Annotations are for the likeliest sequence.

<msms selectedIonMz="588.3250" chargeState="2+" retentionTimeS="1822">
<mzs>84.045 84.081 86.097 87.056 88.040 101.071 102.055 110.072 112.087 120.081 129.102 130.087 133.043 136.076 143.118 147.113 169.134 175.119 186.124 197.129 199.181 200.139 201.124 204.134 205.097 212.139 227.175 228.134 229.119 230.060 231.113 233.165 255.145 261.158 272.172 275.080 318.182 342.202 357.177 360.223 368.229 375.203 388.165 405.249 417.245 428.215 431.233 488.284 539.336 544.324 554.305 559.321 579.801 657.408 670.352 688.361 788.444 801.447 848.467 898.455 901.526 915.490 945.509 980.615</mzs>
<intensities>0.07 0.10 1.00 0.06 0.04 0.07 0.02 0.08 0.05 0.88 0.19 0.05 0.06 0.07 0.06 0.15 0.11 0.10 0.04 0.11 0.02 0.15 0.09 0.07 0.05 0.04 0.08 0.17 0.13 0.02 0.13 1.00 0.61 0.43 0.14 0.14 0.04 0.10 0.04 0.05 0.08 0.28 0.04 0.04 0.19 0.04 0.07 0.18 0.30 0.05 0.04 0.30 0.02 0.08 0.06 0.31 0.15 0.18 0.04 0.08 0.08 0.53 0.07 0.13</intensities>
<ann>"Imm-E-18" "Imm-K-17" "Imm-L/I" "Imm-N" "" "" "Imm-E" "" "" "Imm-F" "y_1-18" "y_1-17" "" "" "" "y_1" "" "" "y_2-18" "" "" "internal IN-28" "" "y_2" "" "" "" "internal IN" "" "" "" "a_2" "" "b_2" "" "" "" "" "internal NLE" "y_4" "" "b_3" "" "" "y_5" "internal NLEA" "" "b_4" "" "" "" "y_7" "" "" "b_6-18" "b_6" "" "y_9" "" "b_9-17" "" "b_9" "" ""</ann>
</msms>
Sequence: FINLEAAGVGGK (prob. 0.99)
Molecular formula: C53H86N14O16 | Calculated mass: 1174.6346 Da | Bond coverage: 10 of 11 | Protein's organism: Homo sapiens | Stretches of unproven order: F1-I2

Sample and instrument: The sample was obtained from Homo sapiens. Which fragmentation method? HCD.